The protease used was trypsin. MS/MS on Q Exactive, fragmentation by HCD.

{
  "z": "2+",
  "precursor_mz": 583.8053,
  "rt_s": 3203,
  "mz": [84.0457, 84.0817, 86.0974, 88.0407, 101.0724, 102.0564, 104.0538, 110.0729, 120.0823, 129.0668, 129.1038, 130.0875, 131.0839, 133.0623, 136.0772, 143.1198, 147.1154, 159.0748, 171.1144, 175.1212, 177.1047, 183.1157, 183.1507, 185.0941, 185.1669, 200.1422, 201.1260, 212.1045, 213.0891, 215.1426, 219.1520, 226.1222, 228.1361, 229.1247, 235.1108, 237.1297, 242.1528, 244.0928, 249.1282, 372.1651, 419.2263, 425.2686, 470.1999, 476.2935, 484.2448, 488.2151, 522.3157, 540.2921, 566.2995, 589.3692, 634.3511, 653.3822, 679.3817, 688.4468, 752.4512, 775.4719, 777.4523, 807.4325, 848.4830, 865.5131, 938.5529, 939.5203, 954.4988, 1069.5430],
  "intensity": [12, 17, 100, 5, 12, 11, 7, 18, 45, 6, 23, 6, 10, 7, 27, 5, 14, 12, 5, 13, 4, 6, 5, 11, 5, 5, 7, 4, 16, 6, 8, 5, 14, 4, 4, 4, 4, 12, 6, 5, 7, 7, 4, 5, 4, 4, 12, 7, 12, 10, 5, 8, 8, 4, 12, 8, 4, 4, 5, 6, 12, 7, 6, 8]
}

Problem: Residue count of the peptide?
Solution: Number of residues: 10.

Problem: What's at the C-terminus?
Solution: Lysine (K)

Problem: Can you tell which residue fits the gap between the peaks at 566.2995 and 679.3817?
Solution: Observed 113.0822, residue mass 113.0841, matched to leucine or isoleucine (L/I).

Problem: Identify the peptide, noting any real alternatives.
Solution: PDFQLFTGNK (prob. 0.99)

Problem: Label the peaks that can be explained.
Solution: 84.0457: imm. Q-NH3; 84.0817: imm. K-NH3; 86.0974: imm. L/I; 88.0407: imm. D; 101.0724: imm. Q; 120.0823: imm. F; 129.1038: y1-H2O; 130.0875: y1-NH3; 147.1154: y1; 185.0941: a2; 213.0891: b2; 419.2263: y4; 470.1999: b4-H2O; 488.2151: b4; 566.2995: y5; 679.3817: y6; 807.4325: y7; 954.4988: y8; 1069.5430: y9

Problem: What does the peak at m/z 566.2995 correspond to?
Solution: m/z 566.2995 corresponds to y5, i.e. the last 5 residues (FTGNK), charge 1+.

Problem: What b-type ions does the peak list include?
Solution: b2 and b4.

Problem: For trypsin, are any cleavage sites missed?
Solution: Count: 0.